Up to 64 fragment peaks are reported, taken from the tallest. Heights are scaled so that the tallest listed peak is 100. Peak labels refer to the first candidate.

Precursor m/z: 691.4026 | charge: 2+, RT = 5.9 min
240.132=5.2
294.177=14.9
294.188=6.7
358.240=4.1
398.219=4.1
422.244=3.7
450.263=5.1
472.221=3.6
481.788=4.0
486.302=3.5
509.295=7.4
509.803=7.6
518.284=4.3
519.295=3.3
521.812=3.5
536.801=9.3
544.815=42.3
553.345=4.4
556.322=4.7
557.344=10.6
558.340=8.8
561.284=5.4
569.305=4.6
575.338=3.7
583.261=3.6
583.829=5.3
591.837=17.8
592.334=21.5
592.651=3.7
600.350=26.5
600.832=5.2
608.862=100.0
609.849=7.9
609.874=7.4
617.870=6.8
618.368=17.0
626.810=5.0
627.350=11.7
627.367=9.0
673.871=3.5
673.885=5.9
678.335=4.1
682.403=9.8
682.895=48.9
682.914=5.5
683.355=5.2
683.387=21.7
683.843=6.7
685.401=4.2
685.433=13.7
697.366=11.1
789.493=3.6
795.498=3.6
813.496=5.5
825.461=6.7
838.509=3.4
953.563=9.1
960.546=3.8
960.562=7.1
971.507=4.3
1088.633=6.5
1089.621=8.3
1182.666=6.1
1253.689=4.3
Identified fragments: 294.177 [y2], 422.244 [y3], 569.305 [y4], 697.366 [y5], 825.461 [y6], 953.563 [y7], 556.322 [y9²⁺], 1182.666 [y10], 591.837 [y10²⁺], 1253.689 [y11], 627.350 [y11²⁺], 557.344 [b6], 685.433 [b7], 813.496 [b8], 960.562 [b9], 1088.633 [b10], 544.815 [b10²⁺], 608.862 [b11²⁺], 519.295 [y8-NH3²⁺], 795.498 [b8-H2O], 600.350 [b11-NH3²⁺], 682.403 [prec-H2O²⁺], 682.895 [prec-NH3²⁺], 486.302 [internal-TKKQ], 592.334 [y10²⁺ M+1]
Potential peptides:
1) KAAGTKKQFQKF - confident
Modified residues: none
Elemental formula: C64H104N18O16
Error: +2.1 ppm
Matched intensity: 63%
Bond coverage: 10 of 11
Measured neutral mass: 1380.791 Da

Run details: Species: Mus musculus. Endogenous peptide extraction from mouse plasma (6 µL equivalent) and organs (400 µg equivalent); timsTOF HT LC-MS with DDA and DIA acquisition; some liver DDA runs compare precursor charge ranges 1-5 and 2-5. Sample conditions: material: pancreas; extract: endogenous peptide extract. Digestion protocol: none (no protease). Run on timsTOF HT.